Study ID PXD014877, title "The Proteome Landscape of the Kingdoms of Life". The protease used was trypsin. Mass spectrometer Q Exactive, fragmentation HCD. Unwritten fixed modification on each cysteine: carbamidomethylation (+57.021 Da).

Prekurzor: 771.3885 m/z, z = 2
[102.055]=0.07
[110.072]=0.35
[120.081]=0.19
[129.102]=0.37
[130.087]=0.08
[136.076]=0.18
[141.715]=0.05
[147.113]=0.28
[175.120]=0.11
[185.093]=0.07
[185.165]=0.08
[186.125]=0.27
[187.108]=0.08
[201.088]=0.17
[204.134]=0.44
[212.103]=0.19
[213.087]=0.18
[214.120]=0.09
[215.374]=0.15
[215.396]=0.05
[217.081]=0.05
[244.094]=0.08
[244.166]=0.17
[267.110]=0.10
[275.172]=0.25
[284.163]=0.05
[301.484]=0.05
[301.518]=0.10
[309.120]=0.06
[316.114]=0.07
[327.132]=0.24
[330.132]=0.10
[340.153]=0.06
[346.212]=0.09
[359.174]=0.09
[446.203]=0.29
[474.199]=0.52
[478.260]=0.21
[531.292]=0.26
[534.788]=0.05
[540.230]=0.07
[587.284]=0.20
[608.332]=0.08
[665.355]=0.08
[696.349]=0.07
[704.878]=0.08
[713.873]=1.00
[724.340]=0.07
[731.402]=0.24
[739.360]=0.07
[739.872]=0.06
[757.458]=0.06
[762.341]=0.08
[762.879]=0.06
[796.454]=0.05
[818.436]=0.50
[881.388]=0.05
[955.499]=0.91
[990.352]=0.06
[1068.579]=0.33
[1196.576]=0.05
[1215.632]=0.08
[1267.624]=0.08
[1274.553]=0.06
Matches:
  DPNFIHSSIGGAAAGK | 99%
Modified residues: none
Chemical formula: C67H104N20O22
Matched intensity: 80%
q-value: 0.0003
From protein: INO80 complex subunit C (INO80C, A0A8V0XTT9)
Protein's organism: Gallus gallus
Observed mass: 1540.762 Da
Stretches of unproven order: S8-I9, G10-A12
Annotated peaks: y1+ (147.113) | y2+ (204.134) | y3+ (275.172) | y4+ (346.212) | y7+ (531.292) | y9+ (731.402) | y10+ (818.436) | y11+ (955.499) | y11++ (478.260) | y12+ (1068.579) | y12++ (534.788) | y13+ (1215.632) | y13++ (608.332) | y14++ (665.355) | y15++ (713.873) | b2+ (213.087) | b3+ (327.132) | b4+ (474.199) | b5+ (587.284) | b6+ (724.340) | b12+ (1196.576) | b13+ (1267.624) | y1-H2O+ (129.102) | y1-NH3+ (130.087) | y2-H2O+ (186.125) | y2-NH3+ (187.108) | y15-H2O++ (704.878) | b3-H2O+ (309.120) | b8-NH3+ (881.388) | a2+ (185.093) | a4+ (446.203) | a6+ (696.349) | parent-NH3++ (762.879) | PN internal (212.103) | AAA internal (214.120) | PNF internal (359.174) | immonium H (110.072) | immonium F (120.081)